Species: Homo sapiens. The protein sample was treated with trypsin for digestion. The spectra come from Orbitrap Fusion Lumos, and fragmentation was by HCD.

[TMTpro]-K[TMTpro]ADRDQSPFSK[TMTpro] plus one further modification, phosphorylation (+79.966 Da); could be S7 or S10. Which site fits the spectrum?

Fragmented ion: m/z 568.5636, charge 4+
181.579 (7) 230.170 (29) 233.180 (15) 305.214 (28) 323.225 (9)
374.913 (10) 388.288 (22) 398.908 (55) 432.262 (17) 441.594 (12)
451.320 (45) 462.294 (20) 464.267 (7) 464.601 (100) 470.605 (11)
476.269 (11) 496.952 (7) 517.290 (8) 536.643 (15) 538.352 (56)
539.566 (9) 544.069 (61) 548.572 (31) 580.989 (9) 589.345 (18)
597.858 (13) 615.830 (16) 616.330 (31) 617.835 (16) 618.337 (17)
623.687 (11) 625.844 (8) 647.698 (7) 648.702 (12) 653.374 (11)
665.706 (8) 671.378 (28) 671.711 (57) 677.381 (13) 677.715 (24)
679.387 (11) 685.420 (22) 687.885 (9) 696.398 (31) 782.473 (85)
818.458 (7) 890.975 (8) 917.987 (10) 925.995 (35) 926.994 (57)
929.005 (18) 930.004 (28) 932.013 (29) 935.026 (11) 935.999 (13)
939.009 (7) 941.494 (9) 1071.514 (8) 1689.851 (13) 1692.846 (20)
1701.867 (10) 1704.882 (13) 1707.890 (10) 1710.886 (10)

Result: site S7, [TMTpro]-K[TMTpro]ADRDQS[Phospho]PFSK[TMTpro]. The observation of y2 at 538.352, y3 at 685.420 and y4 at 782.473 is consistent with S7 and inconsistent with S10.

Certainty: 0.99
Explained peaks: 782.473 y4, 544.069 p-H3PO4++++, 538.352 y2, 398.908 b5+++, 451.320 y1, 696.398 b7-H3PO4++, 305.214 whole tag, 685.420 y3, 462.294 b3++, 589.345 b5-NH3++, 597.858 b5++, 441.594 b6+++, 653.374 b6-NH3++, 625.844 y8-H3PO4++, 818.458 b9-H3PO4++